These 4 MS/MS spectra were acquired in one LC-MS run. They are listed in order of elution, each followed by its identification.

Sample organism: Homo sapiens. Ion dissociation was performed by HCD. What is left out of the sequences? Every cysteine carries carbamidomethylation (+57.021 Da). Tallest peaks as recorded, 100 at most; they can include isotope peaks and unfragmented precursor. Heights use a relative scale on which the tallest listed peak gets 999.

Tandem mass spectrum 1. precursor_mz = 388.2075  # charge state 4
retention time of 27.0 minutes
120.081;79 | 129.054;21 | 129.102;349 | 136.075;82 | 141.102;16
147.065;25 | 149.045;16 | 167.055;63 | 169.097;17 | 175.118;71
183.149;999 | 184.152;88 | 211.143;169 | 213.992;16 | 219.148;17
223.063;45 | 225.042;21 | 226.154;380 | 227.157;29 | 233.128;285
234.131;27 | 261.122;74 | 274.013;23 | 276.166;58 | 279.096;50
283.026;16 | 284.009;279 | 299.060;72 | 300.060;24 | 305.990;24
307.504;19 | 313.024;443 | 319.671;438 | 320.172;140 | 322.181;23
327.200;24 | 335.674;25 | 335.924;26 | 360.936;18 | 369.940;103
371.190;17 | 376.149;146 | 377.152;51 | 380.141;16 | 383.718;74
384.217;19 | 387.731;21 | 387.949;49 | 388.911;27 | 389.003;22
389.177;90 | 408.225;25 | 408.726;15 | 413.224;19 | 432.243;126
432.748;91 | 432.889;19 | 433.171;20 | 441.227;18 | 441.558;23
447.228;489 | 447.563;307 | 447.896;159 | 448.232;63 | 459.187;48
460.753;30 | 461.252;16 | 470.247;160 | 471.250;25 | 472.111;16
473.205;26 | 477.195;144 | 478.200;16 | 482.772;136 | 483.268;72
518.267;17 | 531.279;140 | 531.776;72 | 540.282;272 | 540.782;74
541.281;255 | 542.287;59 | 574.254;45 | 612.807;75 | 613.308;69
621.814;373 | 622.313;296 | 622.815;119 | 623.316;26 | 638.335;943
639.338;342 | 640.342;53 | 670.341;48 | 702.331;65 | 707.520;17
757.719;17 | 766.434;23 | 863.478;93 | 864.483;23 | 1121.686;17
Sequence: PIPYDTPKPAGHTR
Estimated confidence: secure
Calculated mass: 1548.8049 Da
Mass error: -2.6 ppm
Cleavages seen: 11 of 13
Measured neutral mass: 1548.801 Da
Marked peaks:
y1 175.118
y2 276.166
y3 413.224
y4 470.247
y6 638.335
y6²⁺ 319.671
y7 766.434
y7²⁺ 383.718
y8 863.478
y8²⁺ 432.243
y9²⁺ 482.772
y9³⁺ 322.181
y10²⁺ 540.282
y11²⁺ 621.814
y12²⁺ 670.341
y12³⁺ 447.228
y12⁴⁺ 335.674
b2 211.143
y10-H2O²⁺ 531.279
y11-H2O²⁺ 612.807
a2 183.149
internal PA-CO 141.102
internal PA 169.097
internal PK 226.154
internal PY-CO 233.128
internal PY 261.122
internal YD 279.096
internal TPK 327.200
internal PYD 376.149
internal YDT 380.141
internal PYDT 477.195
Y immonium 136.075
a2 M+1 184.152
internal PK M+1 227.157
internal PY-CO M+1 234.131
y6²⁺ M+1 320.172
y12⁴⁺ M+1 335.924
internal PYD M+1 377.152
y7²⁺ M+1 384.217
y8²⁺ M+1 432.748
y12³⁺ M+1 447.563
y12³⁺ M+2 447.896
y12³⁺ M+3 448.232
y4 M+1 471.250
internal PYDT M+1 478.200
y10-H2O²⁺ M+1 531.776
y10²⁺ M+1 540.782
y11-H2O²⁺ M+1 613.308
y11²⁺ M+1 622.313
y11²⁺ M+2 622.815
y11²⁺ M+3 623.316
y6 M+1 639.338
y6 M+2 640.342
y8 M+1 864.483

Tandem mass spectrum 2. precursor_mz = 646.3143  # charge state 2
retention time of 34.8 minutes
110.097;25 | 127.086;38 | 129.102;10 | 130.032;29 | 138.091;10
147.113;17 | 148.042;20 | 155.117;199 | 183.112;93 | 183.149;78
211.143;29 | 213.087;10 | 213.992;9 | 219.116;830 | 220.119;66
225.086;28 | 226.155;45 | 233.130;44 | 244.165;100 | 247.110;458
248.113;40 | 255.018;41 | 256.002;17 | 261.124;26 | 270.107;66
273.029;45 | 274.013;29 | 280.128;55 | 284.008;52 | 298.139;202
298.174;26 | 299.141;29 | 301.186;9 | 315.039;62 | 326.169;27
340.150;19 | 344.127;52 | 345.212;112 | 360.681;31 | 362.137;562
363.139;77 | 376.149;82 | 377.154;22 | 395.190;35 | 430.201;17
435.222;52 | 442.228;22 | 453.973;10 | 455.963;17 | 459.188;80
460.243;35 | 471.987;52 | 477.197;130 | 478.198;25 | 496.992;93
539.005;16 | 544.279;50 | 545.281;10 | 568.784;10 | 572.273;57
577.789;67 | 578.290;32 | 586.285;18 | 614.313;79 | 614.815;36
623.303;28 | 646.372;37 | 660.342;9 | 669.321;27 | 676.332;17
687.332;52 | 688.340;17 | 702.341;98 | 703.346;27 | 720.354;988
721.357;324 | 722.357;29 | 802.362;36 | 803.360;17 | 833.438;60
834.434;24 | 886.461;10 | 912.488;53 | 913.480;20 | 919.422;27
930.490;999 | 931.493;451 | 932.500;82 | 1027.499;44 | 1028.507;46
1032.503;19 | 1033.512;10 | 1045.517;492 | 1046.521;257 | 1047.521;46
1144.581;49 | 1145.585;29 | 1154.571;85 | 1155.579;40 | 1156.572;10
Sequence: M(ox)VDPIPYDTPK
Estimated confidence: secure
Calculated mass: 1290.6166 Da
Mass error: -2.0 ppm
Cleavages seen: 10 of 10
Measured neutral mass: 1290.614 Da
Marked peaks:
y1 147.113
y2 244.165
y3 345.212
y4 460.243
y5 623.303
y6 720.354
y6²⁺ 360.681
y7 833.438
y8 930.490
y9 1045.517
y10 1144.581
b2 247.110
b3 362.137
b4 459.188
b5 572.273
b6 669.321
y1-H2O 129.102
y2-H2O 226.155
y4-H2O 442.228
y6-H2O 702.341
y8-H2O 912.488
y9-H2O 1027.499
b2-CH4SO 183.112
b3-CH4SO 298.139
b3-H2O 344.127
b4-CH4SO 395.190
a2 219.116
a5 544.279
prec-CH4SO²⁺ 614.313
internal PI-CO 183.149
internal PI 211.143
internal DP 213.087
internal PY-CO 233.130
internal PY 261.124
internal DPI 326.169
internal PYD 376.149
internal PYDT 477.197
internal PIPYD 586.285
internal PIPYDT 687.332
a2 M+1 220.119
b2 M+1 248.113
b3-CH4SO M+1 299.141
b3 M+1 363.139
internal PYD M+1 377.154
internal PYDT M+1 478.198
a5 M+1 545.281
prec-CH4SO²⁺ M+1 614.815
internal PIPYDT M+1 688.340
y6-H2O M+1 703.346
y6 M+1 721.357
y6 M+2 722.357
y7 M+1 834.434
y8 M+1 931.493
y8 M+2 932.500
y9-H2O M+1 1028.507
y9 M+1 1046.521
y9 M+2 1047.521
y10 M+1 1145.585

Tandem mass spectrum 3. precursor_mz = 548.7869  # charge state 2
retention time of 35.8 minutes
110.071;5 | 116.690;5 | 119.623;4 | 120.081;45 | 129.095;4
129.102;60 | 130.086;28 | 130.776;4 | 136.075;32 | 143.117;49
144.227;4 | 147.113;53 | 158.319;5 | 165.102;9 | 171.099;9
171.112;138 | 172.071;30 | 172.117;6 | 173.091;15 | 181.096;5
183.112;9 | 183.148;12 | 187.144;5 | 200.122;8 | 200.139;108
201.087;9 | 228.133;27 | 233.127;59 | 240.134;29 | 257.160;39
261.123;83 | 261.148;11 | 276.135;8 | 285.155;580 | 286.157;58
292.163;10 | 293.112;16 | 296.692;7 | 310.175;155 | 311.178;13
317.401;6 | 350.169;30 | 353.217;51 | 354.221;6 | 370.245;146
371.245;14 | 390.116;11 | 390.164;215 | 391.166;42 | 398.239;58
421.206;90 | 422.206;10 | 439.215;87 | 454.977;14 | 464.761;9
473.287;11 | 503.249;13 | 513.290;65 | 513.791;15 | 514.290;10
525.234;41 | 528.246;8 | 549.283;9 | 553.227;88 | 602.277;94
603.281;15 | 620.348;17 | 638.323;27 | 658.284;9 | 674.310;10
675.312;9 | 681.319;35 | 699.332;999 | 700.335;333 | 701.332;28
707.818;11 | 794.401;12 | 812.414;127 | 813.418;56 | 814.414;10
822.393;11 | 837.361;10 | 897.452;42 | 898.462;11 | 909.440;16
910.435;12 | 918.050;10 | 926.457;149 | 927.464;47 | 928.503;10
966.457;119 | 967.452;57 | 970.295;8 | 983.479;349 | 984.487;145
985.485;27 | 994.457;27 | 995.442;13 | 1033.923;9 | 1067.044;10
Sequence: LGNLPYEYK
Estimated confidence: secure
Calculated mass: 1095.5601 Da
Mass error: -0.7 ppm
Cleavages seen: 8 of 8
Measured neutral mass: 1095.559 Da
Marked peaks:
y1 147.113
y2 310.175
y3 439.215
y4 602.277
y5 699.332
y5²⁺ 350.169
y6 812.414
y7 926.457
y8 983.479
b2 171.112
b3 285.155
b4 398.239
y1-H2O 129.102
y1-NH3 130.086
y2-H2O 292.163
y3-H2O 421.206
y5-H2O 681.319
y6-H2O 794.401
y7-NH3 909.440
y8-NH3 966.457
a2 143.117
a3 257.160
a4 370.245
internal GN 172.071
internal NL-CO 200.139
internal NL 228.133
internal PY-CO 233.127
internal PY 261.123
internal YE 293.112
internal PYE 390.164
internal LPYE 503.249
internal PYEY 553.227
Y immonium 136.075
b2 M+1 172.117
b3 M+1 286.157
y2 M+1 311.178
a4 M+1 371.245
internal PYE M+1 391.166
y3-H2O M+1 422.206
y4 M+1 603.281
y5 M+1 700.335
y6 M+1 813.418
y6 M+2 814.414
y7-NH3 M+1 910.435
y7 M+1 927.464
y8-NH3 M+1 967.452
y8 M+1 984.487
y8 M+2 985.485

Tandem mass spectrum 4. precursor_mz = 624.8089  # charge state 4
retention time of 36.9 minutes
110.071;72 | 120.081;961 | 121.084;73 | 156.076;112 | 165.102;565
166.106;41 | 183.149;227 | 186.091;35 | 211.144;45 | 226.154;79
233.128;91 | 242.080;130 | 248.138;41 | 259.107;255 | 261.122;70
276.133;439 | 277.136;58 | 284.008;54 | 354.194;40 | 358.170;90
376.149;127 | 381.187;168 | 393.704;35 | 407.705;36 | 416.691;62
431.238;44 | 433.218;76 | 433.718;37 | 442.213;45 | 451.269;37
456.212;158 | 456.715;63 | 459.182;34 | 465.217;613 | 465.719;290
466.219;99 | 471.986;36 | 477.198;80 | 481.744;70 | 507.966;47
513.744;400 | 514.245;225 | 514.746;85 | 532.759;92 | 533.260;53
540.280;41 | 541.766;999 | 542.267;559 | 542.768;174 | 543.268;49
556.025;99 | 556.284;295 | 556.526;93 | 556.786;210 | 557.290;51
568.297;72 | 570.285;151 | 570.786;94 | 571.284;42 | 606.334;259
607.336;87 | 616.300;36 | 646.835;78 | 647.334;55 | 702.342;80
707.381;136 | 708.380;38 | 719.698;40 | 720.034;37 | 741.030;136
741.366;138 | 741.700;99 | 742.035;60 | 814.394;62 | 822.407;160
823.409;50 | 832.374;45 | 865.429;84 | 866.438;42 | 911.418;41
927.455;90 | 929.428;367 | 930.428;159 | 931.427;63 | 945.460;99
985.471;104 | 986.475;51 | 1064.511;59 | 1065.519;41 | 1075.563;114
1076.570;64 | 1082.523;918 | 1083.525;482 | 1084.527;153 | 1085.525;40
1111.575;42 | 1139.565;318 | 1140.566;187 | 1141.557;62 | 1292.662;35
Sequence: FQPPHVHM(ox)VDPIPYDTPKPAGH
Estimated confidence: secure
Calculated mass: 2495.2056 Da
Mass error: +0.4 ppm
Cleavages seen: 10 of 21
Measured neutral mass: 2495.206 Da
Marked peaks:
y1 156.076
y4 381.187
y6 606.334
y7 707.381
y7²⁺ 354.194
y8 822.407
y9 985.471
y10 1082.523
y10²⁺ 541.766
y12 1292.662
y12²⁺ 646.835
y17²⁺ 945.460
y20³⁺ 741.030
y20⁴⁺ 556.025
b2 276.133
y10-H2O 1064.511
y10-H2O²⁺ 532.759
b2-NH3 259.107
a2 248.138
internal PI-CO 183.149
internal PI 211.144
internal PK 226.154
internal PY-CO 233.128
internal PY 261.122
internal PYD 376.149
internal PPHV 431.238
internal PYDT 477.198
internal PPHVH 568.297
internal PYDTPK 702.342
H immonium 110.071
F immonium 120.081
F immonium M+1 121.084
b2 M+1 277.136
y10-H2O²⁺ M+1 533.260
y10²⁺ M+1 542.267
y10²⁺ M+2 542.768
y10²⁺ M+3 543.268
y6 M+1 607.336
y12²⁺ M+1 647.334
y7 M+1 708.380
y20³⁺ M+1 741.366
y20³⁺ M+2 741.700
y20³⁺ M+3 742.035
y8 M+1 823.409
y9 M+1 986.475
y10-H2O M+1 1065.519
y10 M+1 1083.525
y10 M+2 1084.527
y10 M+3 1085.525